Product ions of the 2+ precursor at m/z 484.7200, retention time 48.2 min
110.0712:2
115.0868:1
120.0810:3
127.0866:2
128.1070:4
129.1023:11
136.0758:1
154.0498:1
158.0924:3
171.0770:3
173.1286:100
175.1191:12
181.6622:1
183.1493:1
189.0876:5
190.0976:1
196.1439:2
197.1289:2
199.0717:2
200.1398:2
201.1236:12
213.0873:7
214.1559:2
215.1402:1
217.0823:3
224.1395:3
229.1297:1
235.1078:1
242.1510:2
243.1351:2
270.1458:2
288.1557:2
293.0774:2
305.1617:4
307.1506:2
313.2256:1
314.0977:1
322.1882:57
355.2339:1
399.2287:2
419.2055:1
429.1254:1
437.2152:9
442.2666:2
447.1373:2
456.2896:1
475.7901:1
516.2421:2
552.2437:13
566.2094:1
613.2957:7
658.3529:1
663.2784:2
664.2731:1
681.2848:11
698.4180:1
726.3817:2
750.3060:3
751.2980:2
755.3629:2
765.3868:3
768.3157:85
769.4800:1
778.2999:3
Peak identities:
120.08 immonium F
158.09 y1-NH3
173.13 a2
175.12 y1
189.09 int(SE-CO)
199.07 int(SE-H2O)
201.12 b2
217.08 int(SE)
270.15 b3-H2O
288.16 b3
305.16 y2-NH3
322.19 y2
419.21 y3-H2O
437.22 y3
447.14 int(SEDD)
552.24 y4
663.28 y5-H2O
681.28 y5
750.31 y6-H2O
768.32 y6
Putative peptide: SLSEDDFR
Conf.: 99%
Modifications: none
Precursor mass error: +0.8 ppm
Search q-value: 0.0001
Organism: Mycobacterium tuberculosis
Likely co-fragmented peptide: QLLPPEDR, charge 2, m/z 484.26; its peaks: b2 242.15, b3 355.23, y4 516.24, y5 613.30, y6 726.38

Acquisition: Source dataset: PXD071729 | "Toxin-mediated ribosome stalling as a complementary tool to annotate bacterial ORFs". The sample under study is from Mycobacterium tuberculosis H37Rv. Peptides were generated by digestion with trypsin. The data come from Orbitrap Eclipse.